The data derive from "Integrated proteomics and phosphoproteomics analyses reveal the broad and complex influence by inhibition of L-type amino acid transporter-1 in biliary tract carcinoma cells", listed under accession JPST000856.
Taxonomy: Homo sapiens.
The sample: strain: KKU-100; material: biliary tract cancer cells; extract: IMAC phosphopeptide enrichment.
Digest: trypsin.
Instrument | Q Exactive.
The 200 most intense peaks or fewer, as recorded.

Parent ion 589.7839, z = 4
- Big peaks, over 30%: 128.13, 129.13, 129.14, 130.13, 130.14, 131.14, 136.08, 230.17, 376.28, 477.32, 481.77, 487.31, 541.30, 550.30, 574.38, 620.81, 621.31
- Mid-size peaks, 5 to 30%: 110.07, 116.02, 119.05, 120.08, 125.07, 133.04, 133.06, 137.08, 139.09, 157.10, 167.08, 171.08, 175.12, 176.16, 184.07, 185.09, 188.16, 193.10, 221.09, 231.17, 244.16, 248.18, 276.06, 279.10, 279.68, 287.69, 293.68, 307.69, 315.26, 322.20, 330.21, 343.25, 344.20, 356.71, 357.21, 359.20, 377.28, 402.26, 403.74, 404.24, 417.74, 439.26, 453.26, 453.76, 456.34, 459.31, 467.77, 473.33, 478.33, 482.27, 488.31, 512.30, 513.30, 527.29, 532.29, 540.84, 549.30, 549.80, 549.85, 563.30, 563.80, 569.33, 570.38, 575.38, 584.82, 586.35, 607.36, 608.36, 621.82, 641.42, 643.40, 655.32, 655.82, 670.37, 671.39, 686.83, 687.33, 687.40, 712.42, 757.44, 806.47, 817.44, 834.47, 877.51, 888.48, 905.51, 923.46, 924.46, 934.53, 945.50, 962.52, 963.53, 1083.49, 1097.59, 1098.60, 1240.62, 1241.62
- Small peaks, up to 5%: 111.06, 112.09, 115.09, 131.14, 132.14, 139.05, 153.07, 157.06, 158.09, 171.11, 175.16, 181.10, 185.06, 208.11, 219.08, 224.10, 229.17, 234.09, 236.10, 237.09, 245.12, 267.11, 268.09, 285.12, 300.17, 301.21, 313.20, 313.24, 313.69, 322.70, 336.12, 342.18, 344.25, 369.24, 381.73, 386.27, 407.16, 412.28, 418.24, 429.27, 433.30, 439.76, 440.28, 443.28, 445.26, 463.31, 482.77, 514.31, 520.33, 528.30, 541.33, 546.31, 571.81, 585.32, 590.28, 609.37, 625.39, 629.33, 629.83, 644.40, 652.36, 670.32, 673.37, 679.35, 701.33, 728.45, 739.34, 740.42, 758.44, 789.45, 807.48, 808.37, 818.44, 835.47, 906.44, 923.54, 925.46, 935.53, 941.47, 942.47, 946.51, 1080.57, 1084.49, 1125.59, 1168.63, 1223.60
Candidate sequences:
1. (tmt)-RAETFAGYDC(cam)TNS(ph)PTK(tmt)	98%
Chemical formula: C92[13C]8H157N24[15N]2O35PS
Monoisotopic mass: 2355.0972 Da
Error: +3.9 ppm
Explained intensity: 65%
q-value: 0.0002
From protein: Rho guanine nucleotide exchange factor 18 (ARHGEF18, Q6ZSZ5)
Protein positions: 909-924
Organism: Homo sapiens
Order taken from the database: A2-E3, C10-N12
Annotated peaks: 130.14 -> tag reporter, 129.14 -> tag reporter, 128.13 -> tag reporter, 136.08 -> Y immonium, 620.81 -> b9(2+), 130.13 -> tag reporter, 230.17 -> tag ion, 376.28 -> y1, 129.13 -> tag reporter, 131.14 -> tag reporter, 481.77 -> b7(2+), 477.32 -> y2, 621.31 -> b9(2+) 13C, 574.38 -> y3, 962.52 -> b7, 120.08 -> F immonium, 482.27 -> b7(2+) 13C, 133.04 -> C(cam) immonium, 453.26 -> b6(2+), 670.37 -> b4-NH3, 193.10 -> int GY-CO, 563.30 -> b8(2+), 963.53 -> b7 13C, 459.31 -> y2-H2O, 322.20 -> y4-H3PO4(2+), 417.74 -> b5(2+), 621.82 -> b9(2+) 13C2, 1240.62 -> b9, 575.38 -> y3 13C, 817.44 -> b5-NH3, 563.80 -> b8(2+) 13C, 478.33 -> y2 13C, 569.33 -> b3-NH3, 945.50 -> b7-NH3, 377.28 -> y1 13C, 757.44 -> y5-H3PO4, 643.40 -> y4-H3PO4, 287.69 -> y3(2+), 1097.59 -> a8, 221.09 -> int GY, 834.47 -> b5, 453.76 -> b6(2+) 13C, 877.51 -> a6, 806.47 -> a5, 586.35 -> b3, 934.53 -> a7, 1098.60 -> a8 13C, 1241.62 -> b9 13C, 231.17 -> tag ion 13C, 905.51 -> b6, 279.10 -> int YD, 687.40 -> b4, 888.48 -> b6-NH3, 276.06 -> int DC(cam), 344.20 -> b4(2+), 293.68 -> b3(2+), 137.08 -> Y immonium 13C, 336.12 -> int GYD, 807.48 -> a5 13C, 386.27 -> b1, 482.77 -> b7(2+) 13C2, 818.44 -> b5-NH3 13C, 322.70 -> y4-H3PO4(2+) 13C, 946.51 -> b7-NH3 13C, 131.14 -> tag reporter, 418.24 -> b5(2+) 13C, 758.44 -> y5-H3PO4 13C, 835.47 -> b5 13C, 1125.59 -> b8, 440.28 -> b2-NH3, 407.16 -> int AGYD, 132.14 -> tag reporter 13C, 112.09 -> R-NH3 immonium, 1223.60 -> b9-NH3, 808.37 -> b12(2+), 644.40 -> y4-H3PO4 13C, 935.53 -> a7 13C